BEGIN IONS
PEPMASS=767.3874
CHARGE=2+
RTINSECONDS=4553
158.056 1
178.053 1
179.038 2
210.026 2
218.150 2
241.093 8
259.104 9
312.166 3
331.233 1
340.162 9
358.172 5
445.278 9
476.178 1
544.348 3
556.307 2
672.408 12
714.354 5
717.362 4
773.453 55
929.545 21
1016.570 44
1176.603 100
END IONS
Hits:
1. [+43.0058]-NTVC[+57.0215]SGVTGAVNLAK: 0.90
Modified residues: carbamylation on the N-terminus and carbamidomethylation on C4 | Chemical formula: C62H108N20O23S | Theoretical neutral mass: 1532.7617 Da | Error: -0.9 ppm | Backbone bonds with an ion: 11 of 14 | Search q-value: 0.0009 | Source protein: Perilipin-4 (PLIN4, Q96Q06) | Organism: Homo sapiens
Fragment assignments:
ion	m/z
y12+	1176.603
y8+	773.453
y11+	1016.570
y10+	929.545
y7+	672.408
b3-H2O+	340.162
b2+	259.104
y4+	445.278
b2-H2O+	241.093
b3+	358.172
y5+	544.348
y2+	218.150
b1+	158.056
y3+	331.233

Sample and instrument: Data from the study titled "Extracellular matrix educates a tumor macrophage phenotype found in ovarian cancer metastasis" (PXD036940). Species: Homo sapiens. The study asks whether the tumor extracellular matrix directly educates tumor-associated macrophage phenotypes in ovarian cancer omental metastasis. Patient metastatic tissues were decellularized, and their ECM composition was profiled by ECM-focused proteomics; these profiles were grouped into ECM composition groups and related to disease score and immune cell counts. Monocytes were then cultured on the decellularized tissues. Recorded for this sample: clinical group: ovarian cancer metastasis; extract: ECM enrichment, urea solubilization, trypsin digest. The digestion used trypsin. The spectra were recorded on Q Exactive.